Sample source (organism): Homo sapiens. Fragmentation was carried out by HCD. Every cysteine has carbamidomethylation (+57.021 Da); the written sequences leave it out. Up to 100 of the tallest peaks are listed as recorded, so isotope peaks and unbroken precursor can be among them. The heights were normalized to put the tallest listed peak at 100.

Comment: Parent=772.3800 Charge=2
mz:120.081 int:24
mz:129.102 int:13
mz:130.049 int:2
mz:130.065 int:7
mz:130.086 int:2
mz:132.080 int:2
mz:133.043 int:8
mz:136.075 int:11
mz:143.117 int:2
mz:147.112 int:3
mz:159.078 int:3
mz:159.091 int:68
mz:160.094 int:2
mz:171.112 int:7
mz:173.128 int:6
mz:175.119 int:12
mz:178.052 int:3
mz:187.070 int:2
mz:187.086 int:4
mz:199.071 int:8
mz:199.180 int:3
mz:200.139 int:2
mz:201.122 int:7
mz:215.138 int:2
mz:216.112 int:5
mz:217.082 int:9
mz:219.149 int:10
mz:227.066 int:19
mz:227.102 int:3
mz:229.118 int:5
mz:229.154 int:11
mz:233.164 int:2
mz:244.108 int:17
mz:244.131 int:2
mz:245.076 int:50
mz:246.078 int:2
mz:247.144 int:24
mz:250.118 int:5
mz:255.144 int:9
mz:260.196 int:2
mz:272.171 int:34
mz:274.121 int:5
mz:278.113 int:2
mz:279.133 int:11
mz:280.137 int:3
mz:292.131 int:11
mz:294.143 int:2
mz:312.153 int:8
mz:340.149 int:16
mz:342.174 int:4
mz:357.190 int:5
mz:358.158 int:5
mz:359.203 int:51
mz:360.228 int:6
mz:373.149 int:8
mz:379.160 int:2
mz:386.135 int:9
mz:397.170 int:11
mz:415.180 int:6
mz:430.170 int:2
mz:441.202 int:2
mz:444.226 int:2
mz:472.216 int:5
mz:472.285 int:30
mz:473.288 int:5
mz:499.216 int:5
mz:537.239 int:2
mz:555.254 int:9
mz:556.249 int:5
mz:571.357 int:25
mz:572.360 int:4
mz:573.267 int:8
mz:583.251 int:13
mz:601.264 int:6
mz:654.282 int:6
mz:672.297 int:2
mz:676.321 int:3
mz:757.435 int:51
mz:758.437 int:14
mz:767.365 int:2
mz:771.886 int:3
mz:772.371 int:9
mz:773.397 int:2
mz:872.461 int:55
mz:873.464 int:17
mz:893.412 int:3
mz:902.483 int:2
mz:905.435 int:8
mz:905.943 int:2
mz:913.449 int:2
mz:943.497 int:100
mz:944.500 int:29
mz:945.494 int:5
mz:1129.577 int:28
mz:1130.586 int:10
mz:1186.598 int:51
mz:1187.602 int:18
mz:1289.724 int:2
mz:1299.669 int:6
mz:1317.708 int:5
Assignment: EDLGWADWVLSPR (firm)
PTMs: none | Formula: C71H102N18O21 | Precursor mass error: -0.8 ppm | From protein: Growth/differentiation factor 15 (GDF15, Q99988) | Precursor neutral mass: 1542.745 Da
Assignments:
143.117	int LG-28
159.078	int AD-28
159.091	W immonium
160.094	W immonium isotope
171.112	int LG
173.128	int LS-28
175.119	y1
187.070	int AD
201.122	int LS
216.112	int GW-28
217.082	a2
227.066	b2-18
229.118	int DL
244.108	int GW
245.076	b2
246.078	b2 isotope
255.144	y2-17
272.171	y2
340.149	b3-18
342.174	y3-17
357.190	int LGW
358.158	b3
359.203	y3
373.149	int WAD
397.170	b4-18
415.180	b4
430.170	int GWAD
472.216	int DLGW
472.285	y4
473.288	y4 isotope
571.357	y5
572.360	y5 isotope
573.267	a5
583.251	b5-18
601.264	b5
654.282	b6-18
672.297	b6
757.435	y6
758.437	y6 isotope
872.461	y7
873.464	y7 isotope
943.497	y8
944.500	y8 isotope
1129.577	y9
1130.586	y9 isotope
1186.598	y10
1187.602	y10 isotope